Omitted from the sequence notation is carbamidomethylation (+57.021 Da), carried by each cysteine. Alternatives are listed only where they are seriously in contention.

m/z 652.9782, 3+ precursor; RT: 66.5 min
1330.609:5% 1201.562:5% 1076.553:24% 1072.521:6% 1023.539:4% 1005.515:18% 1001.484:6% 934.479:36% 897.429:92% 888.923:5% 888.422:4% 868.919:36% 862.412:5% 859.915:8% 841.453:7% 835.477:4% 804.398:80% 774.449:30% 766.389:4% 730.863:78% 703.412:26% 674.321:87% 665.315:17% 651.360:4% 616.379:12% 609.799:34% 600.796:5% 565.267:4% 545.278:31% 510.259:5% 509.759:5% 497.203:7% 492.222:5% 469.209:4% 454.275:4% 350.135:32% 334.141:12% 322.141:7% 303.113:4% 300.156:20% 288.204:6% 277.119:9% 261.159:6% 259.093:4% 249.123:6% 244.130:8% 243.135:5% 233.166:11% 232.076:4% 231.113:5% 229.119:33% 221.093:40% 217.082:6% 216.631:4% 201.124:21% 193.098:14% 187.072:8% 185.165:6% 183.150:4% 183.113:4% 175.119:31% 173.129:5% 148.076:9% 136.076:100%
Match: YGEFIEEACGEEVLRR - 0.99
Mods: only the fixed ones | Theoretical neutral mass: 1955.9047 Da | Matched intensity: 77% | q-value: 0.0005 | Species: Methanococcus maripaludis | Precursor neutral mass: 1955.913 Da | Order not fixed by the main ion series: C9-R15
Marked peaks:
1330.609:5%[y11-17] 1201.562:5%[y10-17] 1076.553:24%[unknown] 1072.521:6%[y9-17] 1023.539:4%[unknown] 1005.515:18%[unknown] 1001.484:6%[y8-17] 934.479:36%[unknown] 897.429:92%[y15(2+)] 888.923:5%[y15-17(2+)] 888.422:4%[y15-18(2+)] 868.919:36%[y14(2+)] 862.412:5%[unknown] 859.915:8%[y14-18(2+)] 841.453:7%[y7-17] 835.477:4%[unknown] 804.398:80%[y13(2+)] 774.449:30%[unknown] 766.389:4%[unknown] 730.863:78%[y12(2+)] 703.412:26%[unknown] 674.321:87%[y11(2+)] 665.315:17%[y11-18(2+)] 651.360:4%[unknown] 616.379:12%[unknown] 609.799:34%[y10(2+)] 600.796:5%[y10-18(2+)] 565.267:4%[unknown] 545.278:31%[y9(2+)] 510.259:5%[y8(2+) 13C] 509.759:5%[y8(2+)] 497.203:7%[b4] 492.222:5%[unknown] 469.209:4%[a4] 454.275:4%[unknown] 350.135:32%[b3] 334.141:12%[int. GEF] 322.141:7%[a3] 303.113:4%[unknown] 300.156:20%[unknown] 288.204:6%[unknown] 277.119:9%[int. EF] 261.159:6%[int. FI] 259.093:4%[int. EE] 249.123:6%[int. EF-28] 244.130:8%[unknown] 243.135:5%[int. IE] 233.166:11%[int. FI-28] 232.076:4%[int. AC] 231.113:5%[unknown] 229.119:33%[int. EV] 221.093:40%[b2] 217.082:6%[unknown] 216.631:4%[unknown] 201.124:21%[int. EV-28] 193.098:14%[a2] 187.072:8%[int. GE] 185.165:6%[unknown] 183.150:4%[unknown] 183.113:4%[unknown] 175.119:31%[y1] 173.129:5%[unknown] 148.076:9%[unknown] 136.076:100%[imm(Y)]

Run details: Material from Methanococcus maripaludis was analysed. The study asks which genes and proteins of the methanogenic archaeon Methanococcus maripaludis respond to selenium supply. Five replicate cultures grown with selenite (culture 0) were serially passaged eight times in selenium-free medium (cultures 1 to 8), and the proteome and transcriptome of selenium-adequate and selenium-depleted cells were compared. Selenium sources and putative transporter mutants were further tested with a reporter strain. Conditions of this sample: strain: JJ (DSM 2067); genome: CP026606; material: cells; medium: McSe medium. Proteins were subjected to digestion with trypsin. For these measurements the instrument was Q Exactive and fragmentation was done by HCD.